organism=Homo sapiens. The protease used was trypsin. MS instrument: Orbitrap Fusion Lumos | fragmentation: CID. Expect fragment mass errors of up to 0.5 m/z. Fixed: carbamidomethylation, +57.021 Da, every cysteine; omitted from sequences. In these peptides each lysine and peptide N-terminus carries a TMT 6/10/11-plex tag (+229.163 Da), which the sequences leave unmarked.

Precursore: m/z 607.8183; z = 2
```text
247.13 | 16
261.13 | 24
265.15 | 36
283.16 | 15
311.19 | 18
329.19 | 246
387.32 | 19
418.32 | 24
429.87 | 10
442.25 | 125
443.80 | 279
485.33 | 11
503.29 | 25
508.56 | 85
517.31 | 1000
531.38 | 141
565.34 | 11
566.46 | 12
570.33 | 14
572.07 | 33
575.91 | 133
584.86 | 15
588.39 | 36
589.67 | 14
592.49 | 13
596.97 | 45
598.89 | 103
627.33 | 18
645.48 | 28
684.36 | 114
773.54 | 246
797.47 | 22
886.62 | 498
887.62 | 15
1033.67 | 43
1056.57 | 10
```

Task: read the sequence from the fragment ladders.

With a charge of 2+, the precursor at m/z 607.8183 amounts to 1213.622 Da as a neutral molecule.

Take water plus a proton (19.018) as the start and read the y series from the C-terminus:
y2 329.19: +310.17 = possibly F + Y, or M(+15.99) + Y (order not shown)
y3 442.25: +113.06 = L/I
y(n) 684.36: +242.11 = possibly E + L/I, or N + Q (order not shown)
y(n) 797.47: +113.11 = L/I
From the last y ion up to MH+: 417.16 = possibly G + M, or S + T, after taking off the terminal +229.16 (order not shown)

b series, N-terminal residue first, counted from a proton (1.007):
b2 418.32: +417.31 = possibly G + M, or S + T, after taking off the terminal +229.16 (order not shown)
b3 531.38: +113.06 = L/I
b4 588.39: +57.01 = G
b5 645.48: +57.09 = G
b6 773.54: +128.06 = Q
b7 886.62: +113.08 = L/I
b8 1033.67: +147.05 = possibly F, or M(+15.99)
From the end of the b ladder to the whole peptide (MH+, less water): 162.95 = Y

From these steps alone: (417.31 Da)LGGQL(147.05 Da)Y. Any L could be I.

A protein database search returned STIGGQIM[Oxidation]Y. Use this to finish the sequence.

The gap of 417.31 is [TMT6plex]-ST, calculated 417.243.
The gap of 147.05 is M[Oxidation], calculated 147.035.
The whole peptide comes to 1213.622 Da, against 1213.622 measured.

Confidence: 0.99
Peaks accounted for:
ion	m/z
y2-H2O	311.19
y2	329.19
b2	418.32
y3	442.25
a3	503.29
b3	531.38
b4	588.39
prec-H2O++	598.89
b5	645.48
y6	684.36
b6	773.54
y7	797.47
b7	886.62
b7 isotope	887.62
b8	1033.67